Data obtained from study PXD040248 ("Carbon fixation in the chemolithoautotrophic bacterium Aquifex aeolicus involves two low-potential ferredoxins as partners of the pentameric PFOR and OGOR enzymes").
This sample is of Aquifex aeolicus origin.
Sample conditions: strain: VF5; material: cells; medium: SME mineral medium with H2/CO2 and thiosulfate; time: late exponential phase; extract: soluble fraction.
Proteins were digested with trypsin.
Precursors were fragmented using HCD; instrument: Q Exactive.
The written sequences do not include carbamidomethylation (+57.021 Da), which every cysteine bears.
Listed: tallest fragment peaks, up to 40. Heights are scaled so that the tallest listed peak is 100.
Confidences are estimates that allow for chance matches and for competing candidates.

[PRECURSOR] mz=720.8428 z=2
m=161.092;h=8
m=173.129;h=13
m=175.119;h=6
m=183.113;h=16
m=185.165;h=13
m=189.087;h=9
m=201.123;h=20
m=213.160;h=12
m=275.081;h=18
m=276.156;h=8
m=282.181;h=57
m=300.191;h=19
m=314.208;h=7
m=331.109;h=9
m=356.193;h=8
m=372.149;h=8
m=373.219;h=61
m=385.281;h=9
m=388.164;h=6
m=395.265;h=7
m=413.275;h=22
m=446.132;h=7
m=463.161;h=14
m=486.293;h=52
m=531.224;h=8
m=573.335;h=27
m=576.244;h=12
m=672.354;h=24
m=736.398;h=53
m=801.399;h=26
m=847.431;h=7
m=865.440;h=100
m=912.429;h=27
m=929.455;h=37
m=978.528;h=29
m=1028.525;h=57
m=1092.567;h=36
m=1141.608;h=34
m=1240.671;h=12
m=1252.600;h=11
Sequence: TSCNIEYSIPTR, 0.99
Calculated monoisotopic mass: 1439.6715 Da
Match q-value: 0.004
Protein: Ferredoxin oxidoreductase beta subunit (forB2, O67230)
Species: Aquifex aeolicus
Observed mass: 1439.671 Da
Interpreted peaks: 161.092 -> a2 | 173.129 -> internal SI-CO | 175.119 -> y1 | 183.113 -> internal SI-H2O | 189.087 -> b2 | 201.123 -> internal SI | 275.081 -> internal CN | 331.109 -> b3-H2O | 356.193 -> y3-NH3 | 373.219 -> y3 | 388.164 -> internal CNI | 446.132 -> b4-NH3 | 463.161 -> b4 | 573.335 -> y5 | 576.244 -> b5 | 736.398 -> y6 | 847.431 -> y7-H2O | 865.440 -> y7 | 978.528 -> y8 | 1092.567 -> y9 | 1252.600 -> y10